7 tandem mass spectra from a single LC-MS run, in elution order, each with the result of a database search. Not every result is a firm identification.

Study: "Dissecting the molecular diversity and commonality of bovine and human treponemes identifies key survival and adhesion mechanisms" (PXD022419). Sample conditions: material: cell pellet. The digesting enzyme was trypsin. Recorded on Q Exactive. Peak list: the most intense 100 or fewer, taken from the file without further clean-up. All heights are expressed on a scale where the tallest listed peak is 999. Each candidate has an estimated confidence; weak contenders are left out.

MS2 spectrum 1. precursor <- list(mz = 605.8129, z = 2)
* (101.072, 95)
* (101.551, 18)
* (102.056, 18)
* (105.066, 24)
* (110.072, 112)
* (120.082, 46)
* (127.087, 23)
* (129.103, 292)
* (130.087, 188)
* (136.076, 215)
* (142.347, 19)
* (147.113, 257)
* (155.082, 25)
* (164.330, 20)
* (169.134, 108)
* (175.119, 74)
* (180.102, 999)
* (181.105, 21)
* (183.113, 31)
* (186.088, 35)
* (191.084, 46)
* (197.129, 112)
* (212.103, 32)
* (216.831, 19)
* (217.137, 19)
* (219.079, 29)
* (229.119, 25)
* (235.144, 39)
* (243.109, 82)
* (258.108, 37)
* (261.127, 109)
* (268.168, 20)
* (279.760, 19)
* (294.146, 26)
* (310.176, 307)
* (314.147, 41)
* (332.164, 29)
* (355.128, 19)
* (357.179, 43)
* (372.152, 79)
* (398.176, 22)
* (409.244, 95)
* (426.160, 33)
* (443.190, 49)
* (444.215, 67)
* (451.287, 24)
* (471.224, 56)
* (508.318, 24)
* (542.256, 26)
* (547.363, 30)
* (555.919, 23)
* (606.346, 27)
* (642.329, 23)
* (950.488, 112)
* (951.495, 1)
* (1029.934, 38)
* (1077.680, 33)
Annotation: immonium Q at 101.072, immonium E at 102.056, y1-H2O at 129.103, y1-NH3 at 130.087, immonium Y at 136.076, y1 at 147.113, b2-CH4SO at 197.129, b2 at 261.127, b3-CH4SO at 268.168, y2 at 310.176, internal ANQ at 314.147, b3 at 332.164, internal QEV at 357.179, internal NQE at 372.152, y3 at 409.244, internal ANQE at 443.190, internal NQEV at 471.224, y4 at 508.318, y8 at 950.488, y8 iso1 at 951.495
Sequence: LM(ox)ANQEVVYK
Probability: 99%
Matched intensity: 48%

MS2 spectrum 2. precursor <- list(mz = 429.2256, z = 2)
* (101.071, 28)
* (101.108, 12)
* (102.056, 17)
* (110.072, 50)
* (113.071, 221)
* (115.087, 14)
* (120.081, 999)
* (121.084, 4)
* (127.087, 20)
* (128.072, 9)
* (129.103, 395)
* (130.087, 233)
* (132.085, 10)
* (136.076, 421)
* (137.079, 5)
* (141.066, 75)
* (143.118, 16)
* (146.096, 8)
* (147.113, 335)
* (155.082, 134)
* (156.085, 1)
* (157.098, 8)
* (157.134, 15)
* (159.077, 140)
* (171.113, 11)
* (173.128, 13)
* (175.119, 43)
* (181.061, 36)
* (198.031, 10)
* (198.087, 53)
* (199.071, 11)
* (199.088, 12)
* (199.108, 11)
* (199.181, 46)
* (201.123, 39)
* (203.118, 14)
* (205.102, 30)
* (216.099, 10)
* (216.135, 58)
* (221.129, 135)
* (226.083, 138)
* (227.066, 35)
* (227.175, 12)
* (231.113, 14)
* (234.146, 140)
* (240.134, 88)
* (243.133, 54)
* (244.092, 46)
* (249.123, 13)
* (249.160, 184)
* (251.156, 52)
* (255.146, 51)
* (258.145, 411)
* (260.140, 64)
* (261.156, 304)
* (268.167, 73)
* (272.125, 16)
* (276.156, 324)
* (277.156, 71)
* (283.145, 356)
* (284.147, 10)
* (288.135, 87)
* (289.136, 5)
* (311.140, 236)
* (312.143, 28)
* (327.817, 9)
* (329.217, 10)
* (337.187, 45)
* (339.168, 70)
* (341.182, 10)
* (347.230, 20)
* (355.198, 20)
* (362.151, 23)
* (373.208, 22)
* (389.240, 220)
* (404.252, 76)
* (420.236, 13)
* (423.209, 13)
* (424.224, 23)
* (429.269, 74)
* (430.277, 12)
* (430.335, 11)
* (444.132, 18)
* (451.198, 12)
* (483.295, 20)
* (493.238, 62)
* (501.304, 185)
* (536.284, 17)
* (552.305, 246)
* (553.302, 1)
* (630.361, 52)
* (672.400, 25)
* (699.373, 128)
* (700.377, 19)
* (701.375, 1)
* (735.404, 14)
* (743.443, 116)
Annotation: immonium K at 101.108, immonium E at 102.056, immonium F at 120.081, immonium F iso1 at 121.084, y1-H2O at 129.103, y1-NH3 at 130.087, immonium Y at 136.076, immonium Y iso1 at 137.079, b2-H2O at 141.066, y1 at 147.113, b2 at 159.077, internal TF-CO at 221.129, internal TF-H2O at 231.113, internal IE at 243.133, internal TF at 249.123, internal YI-CO at 249.160, y2-H2O at 258.145, y2 at 276.156, internal YI at 277.156, internal FY-CO at 283.145, internal FY-CO iso1 at 284.147, b3-H2O at 288.135, b3-H2O iso1 at 289.136, internal FY at 311.140, internal FY iso1 at 312.143, y5-H2O++ at 341.182, y3 at 389.240, internal FYI at 424.224, b4-H2O at 451.198, y4 at 552.305, y5 at 699.373, y5 iso1 at 700.377, y5 iso2 at 701.375
Sequence: GTFYIEK
Probability: 98%
Matched intensity: 64%

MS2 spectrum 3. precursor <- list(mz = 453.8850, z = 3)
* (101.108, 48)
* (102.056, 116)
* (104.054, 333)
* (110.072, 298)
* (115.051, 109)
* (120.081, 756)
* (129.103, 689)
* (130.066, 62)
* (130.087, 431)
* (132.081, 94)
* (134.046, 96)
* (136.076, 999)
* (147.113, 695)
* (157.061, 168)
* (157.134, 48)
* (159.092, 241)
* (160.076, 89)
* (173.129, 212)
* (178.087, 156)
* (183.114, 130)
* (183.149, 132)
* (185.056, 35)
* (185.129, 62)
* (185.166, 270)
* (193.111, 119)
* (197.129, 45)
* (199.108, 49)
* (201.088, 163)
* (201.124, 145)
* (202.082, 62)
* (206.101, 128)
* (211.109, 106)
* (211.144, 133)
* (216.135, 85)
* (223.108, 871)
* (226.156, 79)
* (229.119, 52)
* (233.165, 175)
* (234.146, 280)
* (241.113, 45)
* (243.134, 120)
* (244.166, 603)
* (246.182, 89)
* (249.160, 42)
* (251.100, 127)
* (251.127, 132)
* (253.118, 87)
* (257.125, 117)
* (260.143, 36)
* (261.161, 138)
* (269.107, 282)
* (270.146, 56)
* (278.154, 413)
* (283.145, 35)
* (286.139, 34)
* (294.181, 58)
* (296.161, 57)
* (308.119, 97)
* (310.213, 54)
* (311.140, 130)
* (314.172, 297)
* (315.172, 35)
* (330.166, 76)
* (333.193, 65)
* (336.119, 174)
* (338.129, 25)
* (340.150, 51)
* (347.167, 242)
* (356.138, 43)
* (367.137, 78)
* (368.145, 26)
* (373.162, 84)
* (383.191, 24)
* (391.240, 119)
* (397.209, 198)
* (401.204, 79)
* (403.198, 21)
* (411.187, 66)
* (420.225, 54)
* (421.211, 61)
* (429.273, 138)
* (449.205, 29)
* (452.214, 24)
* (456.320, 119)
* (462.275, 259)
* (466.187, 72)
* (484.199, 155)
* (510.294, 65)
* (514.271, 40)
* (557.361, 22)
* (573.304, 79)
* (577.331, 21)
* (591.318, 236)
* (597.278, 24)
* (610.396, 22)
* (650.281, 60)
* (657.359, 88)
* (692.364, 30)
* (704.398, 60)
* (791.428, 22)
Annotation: immonium K at 101.108, immonium M at 104.054, immonium H at 110.072, y1-H2O at 129.103, y1-NH3 at 130.087, y1 at 147.113, immonium W at 159.092, a2 at 241.113, b2-H2O at 251.100, b2 at 269.107, y2 at 333.193, b3-H2O at 338.129, b3 at 356.138, y3-NH3 at 403.198, y3 at 420.225, b4-H2O at 466.187, b4 at 484.199, b5 at 597.278, y5 at 650.281, b6-H2O at 692.364
Sequence: HMSQILDDSWK
Probability: 99%
Matched intensity: 25%
Apparently also in the isolation window: NSLEALMK, charge 2, m/z 453.24; its peaks: b2 at 202.082, y2 at 278.154, y3 at 391.240, y4 at 462.275, y5 at 591.318, y6 at 704.398

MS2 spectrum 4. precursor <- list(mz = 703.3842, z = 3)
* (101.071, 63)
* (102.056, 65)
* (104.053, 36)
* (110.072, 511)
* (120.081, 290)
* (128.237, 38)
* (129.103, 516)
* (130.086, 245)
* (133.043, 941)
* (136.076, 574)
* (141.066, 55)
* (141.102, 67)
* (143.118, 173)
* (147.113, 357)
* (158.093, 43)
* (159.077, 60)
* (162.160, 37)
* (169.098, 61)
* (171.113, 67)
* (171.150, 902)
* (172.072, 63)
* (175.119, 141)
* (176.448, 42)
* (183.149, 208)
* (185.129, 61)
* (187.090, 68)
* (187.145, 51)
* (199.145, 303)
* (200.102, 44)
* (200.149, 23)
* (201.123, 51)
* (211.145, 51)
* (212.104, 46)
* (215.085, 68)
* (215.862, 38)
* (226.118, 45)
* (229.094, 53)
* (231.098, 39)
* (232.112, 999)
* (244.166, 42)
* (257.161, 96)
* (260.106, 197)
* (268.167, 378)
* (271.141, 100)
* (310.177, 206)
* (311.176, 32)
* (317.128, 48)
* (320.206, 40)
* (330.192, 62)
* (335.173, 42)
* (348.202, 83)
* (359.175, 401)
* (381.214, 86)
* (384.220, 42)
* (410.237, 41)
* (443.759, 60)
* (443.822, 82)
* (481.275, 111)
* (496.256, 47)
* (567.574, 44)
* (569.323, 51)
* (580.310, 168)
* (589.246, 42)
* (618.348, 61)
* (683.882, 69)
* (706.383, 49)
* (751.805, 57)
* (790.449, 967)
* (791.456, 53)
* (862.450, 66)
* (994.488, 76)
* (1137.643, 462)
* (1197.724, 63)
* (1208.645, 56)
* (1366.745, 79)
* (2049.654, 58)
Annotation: immonium Q at 101.071, immonium H at 110.072, y1-H2O at 129.103, y1-NH3 at 130.086, immonium C(cam) at 133.043, immonium Y at 136.076, internal GT-H2O at 141.066, internal AP-CO at 141.102, internal GI-CO at 143.118, y1 at 147.113, internal GT at 159.077, internal AP at 169.098, internal GI at 171.113, a2 at 171.150, internal GGG at 172.072, internal PL-CO at 183.149, internal IA at 185.129, b2 at 199.145, internal AQ at 200.102, b2 iso1 at 200.149, internal PL at 211.145, internal VC(cam)-CO at 232.112, internal VC(cam) at 260.106, internal AQA at 271.141, y2 at 310.177, internal C(cam)VG at 317.128, internal PLH at 348.202, b3 at 359.175, y3 at 381.214, internal PIAQA at 481.275, y10++ at 569.323, y5 at 580.310, y13++ at 683.882, y7 at 790.449, y7 iso1 at 791.456, y10 at 1137.643, y13 at 1366.745
Sequence: VVC(cam)VGGGIGTAPLHPIAQAYK
Probability: 90%
Matched intensity: 78%

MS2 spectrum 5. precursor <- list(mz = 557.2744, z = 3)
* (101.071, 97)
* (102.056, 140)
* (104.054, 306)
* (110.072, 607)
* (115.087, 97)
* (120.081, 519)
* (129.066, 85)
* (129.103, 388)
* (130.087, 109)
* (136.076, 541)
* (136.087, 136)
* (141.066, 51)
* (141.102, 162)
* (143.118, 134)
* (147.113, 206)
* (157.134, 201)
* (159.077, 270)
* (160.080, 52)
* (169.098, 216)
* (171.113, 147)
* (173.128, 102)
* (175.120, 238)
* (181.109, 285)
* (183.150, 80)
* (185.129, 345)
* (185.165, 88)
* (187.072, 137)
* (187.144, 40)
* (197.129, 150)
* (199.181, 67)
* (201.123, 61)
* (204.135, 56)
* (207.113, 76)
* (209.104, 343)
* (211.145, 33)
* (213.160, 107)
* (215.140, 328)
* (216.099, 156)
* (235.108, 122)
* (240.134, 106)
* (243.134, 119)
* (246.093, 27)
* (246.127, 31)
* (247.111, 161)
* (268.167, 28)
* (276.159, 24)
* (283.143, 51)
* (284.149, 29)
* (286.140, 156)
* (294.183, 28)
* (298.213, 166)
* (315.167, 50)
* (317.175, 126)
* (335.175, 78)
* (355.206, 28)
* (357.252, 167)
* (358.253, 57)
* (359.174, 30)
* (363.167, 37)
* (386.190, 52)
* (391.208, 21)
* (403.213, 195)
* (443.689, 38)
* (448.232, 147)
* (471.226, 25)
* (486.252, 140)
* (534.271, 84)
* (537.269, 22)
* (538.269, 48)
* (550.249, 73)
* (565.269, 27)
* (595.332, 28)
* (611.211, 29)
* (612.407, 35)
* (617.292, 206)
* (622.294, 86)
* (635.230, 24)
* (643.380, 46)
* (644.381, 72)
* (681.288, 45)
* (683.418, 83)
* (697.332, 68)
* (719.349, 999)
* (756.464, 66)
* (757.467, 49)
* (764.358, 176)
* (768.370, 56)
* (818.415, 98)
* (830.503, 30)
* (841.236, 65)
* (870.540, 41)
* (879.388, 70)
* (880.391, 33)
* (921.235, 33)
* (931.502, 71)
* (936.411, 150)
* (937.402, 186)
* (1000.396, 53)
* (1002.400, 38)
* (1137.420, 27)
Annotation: immonium Q at 101.071, immonium M at 104.054, y1-H2O at 129.103, y1-NH3 at 130.087, immonium Y at 136.076, y1 at 147.113, y2 at 204.135, b2 at 216.099, b3 at 315.167, y3 at 335.175, internal YAQ at 363.167, y5 at 534.271, y6 at 697.332, y14-NH3++ at 719.349, y7 at 768.370
Sequence: TNVATNMGIAYAQMGK
Probability: 99%
Matched intensity: 26%
Apparently also in the isolation window: LGDFMM(ox)PMR, charge 2, m/z 557.25; its peaks: b2 at 171.113, y1 at 175.120, b3 at 286.140, y3 at 403.213, y4 at 550.249, y5 at 681.288

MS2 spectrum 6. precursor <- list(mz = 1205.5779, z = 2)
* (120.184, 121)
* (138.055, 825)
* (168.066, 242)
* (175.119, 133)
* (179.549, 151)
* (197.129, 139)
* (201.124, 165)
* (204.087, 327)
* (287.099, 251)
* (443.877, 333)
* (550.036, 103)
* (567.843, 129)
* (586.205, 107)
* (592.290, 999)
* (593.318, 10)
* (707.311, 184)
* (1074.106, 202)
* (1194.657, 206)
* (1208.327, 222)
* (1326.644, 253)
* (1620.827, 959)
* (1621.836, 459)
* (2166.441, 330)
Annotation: y1 at 175.119, b3 at 287.099, y5 at 592.290, y6 at 707.311, y15 at 1620.827, y15 iso1 at 1621.836
Sequence: GNDIEC(cam)TPVVTAYALVDMQSAR
Probability: 60%

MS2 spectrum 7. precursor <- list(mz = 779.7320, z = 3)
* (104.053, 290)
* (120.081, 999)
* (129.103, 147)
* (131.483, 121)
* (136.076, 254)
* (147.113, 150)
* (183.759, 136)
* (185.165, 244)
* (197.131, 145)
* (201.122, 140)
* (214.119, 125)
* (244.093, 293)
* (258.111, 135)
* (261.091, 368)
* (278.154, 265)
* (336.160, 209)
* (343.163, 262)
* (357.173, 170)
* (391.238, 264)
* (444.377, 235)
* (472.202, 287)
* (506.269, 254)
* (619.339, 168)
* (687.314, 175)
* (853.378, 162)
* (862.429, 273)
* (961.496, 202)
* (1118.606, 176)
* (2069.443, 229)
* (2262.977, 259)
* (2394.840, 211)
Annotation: immonium M at 104.053, immonium F at 120.081, y1-H2O at 129.103, y1 at 147.113, internal VN at 214.119, internal NE at 244.093, internal QE at 258.111, b2 at 261.091, y2 at 278.154, internal VNE at 343.163, y3 at 391.238, internal NEID at 472.202, y4 at 506.269, y5 at 619.339, y7 at 862.429, y8 at 961.496
Sequence: MELTQEFIDGLVVNEIDIMK
Probability: 90%
Matched intensity: 61%